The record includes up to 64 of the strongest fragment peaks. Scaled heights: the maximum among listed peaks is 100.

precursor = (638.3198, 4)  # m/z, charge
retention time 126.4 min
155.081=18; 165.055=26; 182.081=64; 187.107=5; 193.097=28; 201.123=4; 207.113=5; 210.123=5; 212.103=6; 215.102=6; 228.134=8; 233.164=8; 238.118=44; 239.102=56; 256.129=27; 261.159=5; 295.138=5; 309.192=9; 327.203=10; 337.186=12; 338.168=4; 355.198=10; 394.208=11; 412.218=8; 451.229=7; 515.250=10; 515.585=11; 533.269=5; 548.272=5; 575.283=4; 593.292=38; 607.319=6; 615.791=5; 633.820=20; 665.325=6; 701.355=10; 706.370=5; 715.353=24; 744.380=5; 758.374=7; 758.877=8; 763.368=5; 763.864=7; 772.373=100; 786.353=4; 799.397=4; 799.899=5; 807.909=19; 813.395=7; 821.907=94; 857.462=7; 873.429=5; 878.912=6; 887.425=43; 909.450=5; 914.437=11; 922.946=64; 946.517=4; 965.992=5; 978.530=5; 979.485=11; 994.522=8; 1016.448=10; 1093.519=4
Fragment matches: 182.081: y1, 239.102: y2, 338.168: y3, 593.292: y6, 706.370: y7, 215.102: b2, 451.229: b4, 607.319: b6, 744.380: b7, 857.462: b8, 994.522: b9, 633.820: b12^2+, 715.353: b13^2+, 772.373: b14^2+, 515.250: b14^3+, 821.907: b15^2+, 548.272: b15^3+, 887.425: b16^2+, 922.946: b17^2+, 979.485: b18^2+, 575.283: y6-H2O, 763.368: b14-H2O^2+, 763.864: b14-NH3^2+, 813.395: b15-NH3^2+, 878.912: b16-NH3^2+, 914.437: b17-NH3^2+, 187.107: a2, 155.081: internal PG, 201.123: internal TV, 238.118: internal PGT-H2O, 256.129: internal PGT, 355.198: internal PGTV, 412.218: internal PGTVG, 515.585: b14^3+ iso1
Putative peptide: DVVHGVHIHGTNYNVMAIPGTVGY
ID confidence: 0.99
Could also be: none found
Modified residues: none; Calculated monoisotopic mass: 2549.2485 Da; Matched intensity: 75%; Bond coverage: 16 of 23; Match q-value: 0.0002; Protein: Cytochrome c oxidase subunit II (coxB2, O67936); Taxon: Aquifex aeolicus; Precursor neutral mass: 2549.250 Da; Residues whose order the peaks leave open: D1-V2, V3-H4, G5-V6, G10-N12, P19-T21

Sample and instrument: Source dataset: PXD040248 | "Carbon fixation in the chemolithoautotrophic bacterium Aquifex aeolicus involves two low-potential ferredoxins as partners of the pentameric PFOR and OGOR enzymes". Material from Aquifex aeolicus was analysed. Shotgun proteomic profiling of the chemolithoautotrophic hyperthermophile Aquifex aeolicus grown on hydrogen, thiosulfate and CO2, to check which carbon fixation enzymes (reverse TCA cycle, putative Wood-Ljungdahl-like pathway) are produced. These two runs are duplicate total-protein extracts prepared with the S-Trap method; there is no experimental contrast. Cleavage enzyme: trypsin. Fragmentation was carried out by HCD, with Q Exactive as the instrument.